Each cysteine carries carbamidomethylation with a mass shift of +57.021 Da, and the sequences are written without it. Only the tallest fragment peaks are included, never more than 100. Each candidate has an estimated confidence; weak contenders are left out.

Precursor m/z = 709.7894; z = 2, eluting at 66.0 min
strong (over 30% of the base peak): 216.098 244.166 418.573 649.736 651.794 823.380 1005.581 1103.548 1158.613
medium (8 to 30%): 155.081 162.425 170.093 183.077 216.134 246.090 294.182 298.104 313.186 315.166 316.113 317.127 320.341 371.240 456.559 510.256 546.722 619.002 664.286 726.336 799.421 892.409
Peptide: EADLS(ph)PSESEFK (99%)
PTMs: phosphorylation on S5; Mass error: -0.5 ppm; Matched intensity: 27%; Measured neutral mass: 1417.564 Da; Stretches of unproven order: E1-D3, L4-S5, S7-E8, S9-E10, F11-K12
Peaks accounted for: y7 = 823.380, y8-H3PO4 = 892.409, b3-H2O = 298.104, y6 = 726.336, y4 = 510.256, y2 = 294.182, b3 = 316.113, b2-H2O = 183.077

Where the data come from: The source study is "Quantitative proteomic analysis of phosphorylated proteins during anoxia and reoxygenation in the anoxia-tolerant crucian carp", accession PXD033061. The origin of the sample is Carassius carassius. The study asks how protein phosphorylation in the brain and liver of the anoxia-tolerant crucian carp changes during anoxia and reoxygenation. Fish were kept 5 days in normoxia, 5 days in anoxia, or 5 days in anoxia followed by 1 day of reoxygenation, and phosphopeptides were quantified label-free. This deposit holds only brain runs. Conditions of this sample: material: brain; extract: phosphopeptides (TiO2 enrichment). Digestion: trypsin. Analysis was carried out on Q Exactive.